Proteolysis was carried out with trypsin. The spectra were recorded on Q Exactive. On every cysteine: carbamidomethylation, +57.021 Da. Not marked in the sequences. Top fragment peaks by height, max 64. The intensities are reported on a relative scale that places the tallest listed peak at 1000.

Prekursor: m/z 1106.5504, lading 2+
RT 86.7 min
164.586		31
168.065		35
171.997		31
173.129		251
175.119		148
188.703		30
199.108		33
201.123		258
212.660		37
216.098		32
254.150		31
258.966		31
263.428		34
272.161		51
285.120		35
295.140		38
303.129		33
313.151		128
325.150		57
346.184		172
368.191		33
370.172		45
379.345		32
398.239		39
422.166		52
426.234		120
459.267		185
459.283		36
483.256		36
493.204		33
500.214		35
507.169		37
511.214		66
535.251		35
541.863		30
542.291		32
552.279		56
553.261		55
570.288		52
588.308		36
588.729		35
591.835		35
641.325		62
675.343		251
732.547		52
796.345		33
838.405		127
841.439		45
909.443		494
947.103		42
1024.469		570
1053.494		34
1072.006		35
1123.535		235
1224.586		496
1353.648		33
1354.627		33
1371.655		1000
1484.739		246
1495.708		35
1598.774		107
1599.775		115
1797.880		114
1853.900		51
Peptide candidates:
1. SIASGPTNIFTVDAYSELGNR - 0.99
Modified residues: none
Formula: C96H150N26O34
Theoretical neutral mass: 2211.0808 Da
Precursor mass error: +2.5 ppm
Bonds covered: 16 of 20
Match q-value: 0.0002
Neutral mass: 2211.086 Da
Explained peaks: y_12 at 1371.66 | y_9 at 1024.47 | y_11 at 1224.59 | y_8 at 909.44 | b_2 at 201.12 | a_2 at 173.13 | y_6 at 675.34 | y_13 at 1484.74 | y_10 at 1123.54 | y_4 at 459.27 | y_3 at 346.18 | y_1 at 175.12 | internal PTN at 313.15 | y_7 at 838.41 | internal PTNI at 426.23 | y_14 iso1 at 1599.78 | y_14 at 1598.77 | b_3 at 272.16 | y_17 at 1853.90 | b_9 at 841.44 | internal GPTN at 370.17 | internal PTN-H2O at 295.14 | y_5 at 588.31 | y_12-NH3 at 1354.63 | y_12-H2O at 1353.65 | internal PT at 199.11 | internal TN at 216.10 | b_3-H2O at 254.15